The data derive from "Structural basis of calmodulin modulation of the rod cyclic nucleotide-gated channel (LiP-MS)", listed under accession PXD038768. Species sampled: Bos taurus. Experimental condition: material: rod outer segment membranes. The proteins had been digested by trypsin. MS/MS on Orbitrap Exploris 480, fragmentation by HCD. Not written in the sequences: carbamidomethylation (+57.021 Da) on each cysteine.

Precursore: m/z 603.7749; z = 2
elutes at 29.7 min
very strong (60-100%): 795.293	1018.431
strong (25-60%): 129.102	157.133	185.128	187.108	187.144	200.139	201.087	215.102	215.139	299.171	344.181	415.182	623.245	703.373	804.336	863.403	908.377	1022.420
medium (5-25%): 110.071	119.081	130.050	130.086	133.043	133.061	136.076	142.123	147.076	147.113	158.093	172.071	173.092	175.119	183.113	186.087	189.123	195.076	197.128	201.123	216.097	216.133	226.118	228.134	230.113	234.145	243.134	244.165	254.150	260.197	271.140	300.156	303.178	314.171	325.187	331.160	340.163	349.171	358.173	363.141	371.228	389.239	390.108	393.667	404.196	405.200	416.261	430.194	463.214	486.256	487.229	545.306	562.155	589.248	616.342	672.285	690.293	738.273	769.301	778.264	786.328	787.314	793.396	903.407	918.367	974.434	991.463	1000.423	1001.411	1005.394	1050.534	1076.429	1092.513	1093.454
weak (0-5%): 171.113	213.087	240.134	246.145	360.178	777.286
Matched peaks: [(147.113, "y1 +K"), (234.145, "y2 +S"), (349.171, "y3 +D"), (463.214, "y4 +N"), (623.245, "y5 +C"), (738.273, "y6 +N[Deamidated]"), (795.293, "y7 +G"), (908.377, "y8 +L"), (1022.420, "y9 +N"), (1093.454, "y10 +A"), (185.128, "b2 +IA"), (299.171, "b3 +N"), (129.102, "y1-H2O"), (130.086, "y1-NH3"), (216.133, "y2-H2O"), (331.160, "y3-H2O"), (777.286, "y7-H2O"), (778.264, "y7-NH3"), (1005.394, "y9-NH3"), (1076.429, "y10-NH3"), (157.133, "a2"), (390.108, "N[Deamidated]CN internal"), (133.043, "C(cam) immonium")]
Sequence: IANLGN[Deamidated]CNDSK (prob. 98%)
Modified residues: deamidation on N6
Error: +0.5 ppm
Intensity explained: 35%
From protein: Protein S100-A14 (S100A14, Q3MHP3)
Precursor neutral mass: 1205.535 Da
Order taken from the database: none